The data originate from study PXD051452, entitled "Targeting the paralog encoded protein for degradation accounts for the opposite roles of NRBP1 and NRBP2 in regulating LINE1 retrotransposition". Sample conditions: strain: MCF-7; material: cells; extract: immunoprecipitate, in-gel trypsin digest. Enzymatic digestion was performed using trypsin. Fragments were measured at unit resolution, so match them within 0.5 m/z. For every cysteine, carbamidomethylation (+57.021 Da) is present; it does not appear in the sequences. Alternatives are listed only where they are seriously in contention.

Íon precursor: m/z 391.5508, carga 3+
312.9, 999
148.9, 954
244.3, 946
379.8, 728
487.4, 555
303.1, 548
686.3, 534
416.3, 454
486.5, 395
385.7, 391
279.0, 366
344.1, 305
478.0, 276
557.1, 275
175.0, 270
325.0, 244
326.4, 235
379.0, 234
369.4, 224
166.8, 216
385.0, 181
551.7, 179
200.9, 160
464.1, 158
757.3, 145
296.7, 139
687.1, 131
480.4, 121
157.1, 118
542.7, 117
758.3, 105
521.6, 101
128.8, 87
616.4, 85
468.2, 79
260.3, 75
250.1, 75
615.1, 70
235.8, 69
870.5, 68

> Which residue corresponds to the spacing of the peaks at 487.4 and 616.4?
The gap is 129.0, which matches glutamate (E), residue mass 129.0.

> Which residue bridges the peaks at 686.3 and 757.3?
The interval measures 71.0 and matches alanine (A), residue mass 71.0.

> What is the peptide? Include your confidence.
1. AEREAEALKR - 99%

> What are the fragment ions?
m/z 244.3: y_4++
m/z 487.4: y_4
m/z 303.1: y_2
m/z 686.3: b_6
m/z 416.3: y_3
m/z 486.5: y_8++
m/z 385.7: p-H2O+++
m/z 279.0: b_5++
m/z 344.1: y_6++ or b_6++
m/z 557.1: b_5
m/z 175.0: y_1
m/z 325.0: y_8+++
m/z 379.0: b_7++
m/z 551.7: y_9++
m/z 200.9: b_2
m/z 757.3: b_7
m/z 687.1: b_6 M+1
m/z 157.1: y_1-H2O
m/z 616.4: y_5
m/z 468.2: b_4-H2O
m/z 870.5: b_8